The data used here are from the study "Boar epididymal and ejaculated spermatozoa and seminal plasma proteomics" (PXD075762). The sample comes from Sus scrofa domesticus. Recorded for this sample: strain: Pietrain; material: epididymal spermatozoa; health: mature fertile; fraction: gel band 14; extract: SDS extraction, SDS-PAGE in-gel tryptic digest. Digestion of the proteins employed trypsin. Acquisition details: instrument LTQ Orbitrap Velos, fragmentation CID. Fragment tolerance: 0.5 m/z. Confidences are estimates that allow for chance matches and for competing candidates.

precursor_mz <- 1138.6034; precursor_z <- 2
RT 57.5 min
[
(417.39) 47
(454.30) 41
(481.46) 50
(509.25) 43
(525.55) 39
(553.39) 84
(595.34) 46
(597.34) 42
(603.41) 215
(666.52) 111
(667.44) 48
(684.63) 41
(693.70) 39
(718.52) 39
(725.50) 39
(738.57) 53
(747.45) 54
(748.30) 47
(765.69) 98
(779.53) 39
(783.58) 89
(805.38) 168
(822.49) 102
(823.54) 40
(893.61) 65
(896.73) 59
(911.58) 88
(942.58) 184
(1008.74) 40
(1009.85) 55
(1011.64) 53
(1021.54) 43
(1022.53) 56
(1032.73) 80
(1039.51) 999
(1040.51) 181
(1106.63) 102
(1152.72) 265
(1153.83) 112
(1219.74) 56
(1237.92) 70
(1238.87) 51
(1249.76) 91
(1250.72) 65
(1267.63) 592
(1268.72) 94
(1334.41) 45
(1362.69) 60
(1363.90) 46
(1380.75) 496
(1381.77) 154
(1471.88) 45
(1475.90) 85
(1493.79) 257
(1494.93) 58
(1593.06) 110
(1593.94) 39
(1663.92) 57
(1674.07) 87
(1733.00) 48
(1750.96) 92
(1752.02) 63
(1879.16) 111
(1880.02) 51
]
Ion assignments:
ion	m/z
y4	417.39
y6	603.41
y7	718.52
y8	805.38
y9	942.58
y10	1039.51
y11	1152.72
y12	1267.63
y13	1380.75
y14	1493.79
y14++	747.45
y15	1593.06
y16	1663.92
y17	1750.96
y18++	911.58
y19	1879.16
y21++	1032.73
b8	684.63
b9	783.58
b10	896.73
b11	1009.85
b13	1237.92
b15	1471.88
b17	1674.07
y10-H2O	1021.54
y10-NH3	1022.53
y12-H2O	1249.76
y13-H2O	1362.69
y14-H2O	1475.90
y17-H2O	1733.00
b6-NH3	509.25
b7-H2O	595.34
b8-H2O	666.52
b9-H2O	765.69
b12-H2O	1106.63
b13-H2O	1219.74
y10 iso1	1040.51
y11 iso1	1153.83
b13 iso1	1238.87
y12 iso1	1268.72
y13 iso1	1381.77
y14 iso1	1494.93
y15 iso1	1593.94
y17 iso1	1752.02
y19 iso1	1880.02
Shortlist:
* LVGQGASAVLLDLPHSDGEAQAK, 0.90
Calculated monoisotopic mass: 2275.1808 Da
Precursor mass error: +5.0 ppm
Organism: Sus scrofa
Order not shown by the fragments: L1-V2, G3-Q4, G18-E19, A20-K23